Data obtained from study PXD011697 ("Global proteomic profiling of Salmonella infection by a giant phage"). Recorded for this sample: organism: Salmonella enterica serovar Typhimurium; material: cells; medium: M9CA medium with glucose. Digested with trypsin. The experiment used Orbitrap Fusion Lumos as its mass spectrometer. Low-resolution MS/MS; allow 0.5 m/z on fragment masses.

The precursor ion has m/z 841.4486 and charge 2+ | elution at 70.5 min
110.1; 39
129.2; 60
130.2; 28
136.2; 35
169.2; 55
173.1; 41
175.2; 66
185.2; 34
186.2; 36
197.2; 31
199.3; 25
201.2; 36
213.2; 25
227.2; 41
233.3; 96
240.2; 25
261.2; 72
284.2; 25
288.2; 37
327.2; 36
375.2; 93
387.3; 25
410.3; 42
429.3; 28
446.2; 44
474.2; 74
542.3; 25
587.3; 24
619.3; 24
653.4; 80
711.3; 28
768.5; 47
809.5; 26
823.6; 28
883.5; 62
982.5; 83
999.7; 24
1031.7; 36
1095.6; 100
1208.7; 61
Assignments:
- 175.2: y(1) +R
- 387.3: y(3) +LV
- 653.4: y(5) +HE
- 768.5: y(6) +D
- 883.5: y(7) +D
- 982.5: y(8) +V
- 1095.6: y(9) +L
- 1208.7: y(10) +L
- 711.3: y(12)++ +NV
- 261.2: b(2) +M[+15.9949]I
- 375.2: b(3) +N
- 474.2: b(4) +V
- 587.3: b(5) +L
- 233.3: a(2)
- 110.1: immonium H
Ranked matches:
  M[+15.9949]INVLLVDDHELVR (near certain)
Calculated mass: 1680.8869 Da
Neutral mass: 1680.883 Da
Residues whose order the peaks leave open: M1-I2, H10-E11, L12-V13